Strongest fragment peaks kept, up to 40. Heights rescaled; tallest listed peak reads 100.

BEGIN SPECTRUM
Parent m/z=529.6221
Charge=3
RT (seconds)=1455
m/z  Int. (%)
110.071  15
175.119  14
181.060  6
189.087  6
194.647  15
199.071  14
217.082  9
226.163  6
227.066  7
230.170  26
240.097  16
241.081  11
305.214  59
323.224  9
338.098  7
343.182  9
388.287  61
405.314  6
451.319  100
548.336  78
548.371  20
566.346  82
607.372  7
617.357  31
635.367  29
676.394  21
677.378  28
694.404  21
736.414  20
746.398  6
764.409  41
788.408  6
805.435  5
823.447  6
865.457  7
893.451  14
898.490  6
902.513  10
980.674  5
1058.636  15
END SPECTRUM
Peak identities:
451.319	y1
226.163	y1²⁺
566.346	y2
694.404	y3
823.447	y4
548.336	b2
635.367	b3
764.409	b4
893.451	b5
676.394	y3-H2O
677.378	y3-NH3
805.435	y4-H2O
617.357	b3-H2O
746.398	b4-H2O
405.314	a1
607.372	a3
736.414	a4
865.457	a5
189.087	int SE-CO
199.071	int SE-H2O
217.082	int SE
305.214	cleaved tag
Best match: K[TMTpro]DSEEQDK[TMTpro] 85% / [TMTpro]-KDSEEQDK[TMTpro] 5%
The doubt is over which residue is modified.
Chemical formula: C54[13C]14H113N13[15N]4O25; Calculated monoisotopic mass: 1585.8445 Da; Intensity explained: 70%; Bond coverage: 6 of 7; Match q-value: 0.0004; Protein match: DNA polymerase epsilon subunit 3 (Pole3, Q9JKP7); Measured neutral mass: 1585.844 Da

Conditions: In terms of species, the sample is from Mus musculus. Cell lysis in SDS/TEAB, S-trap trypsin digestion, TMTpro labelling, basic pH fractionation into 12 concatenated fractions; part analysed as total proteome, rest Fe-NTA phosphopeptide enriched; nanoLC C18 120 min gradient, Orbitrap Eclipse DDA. Recorded for this sample: material: chondrocytes; extract: total protein (unenriched); fraction: 01. The digesting enzyme was trypsin.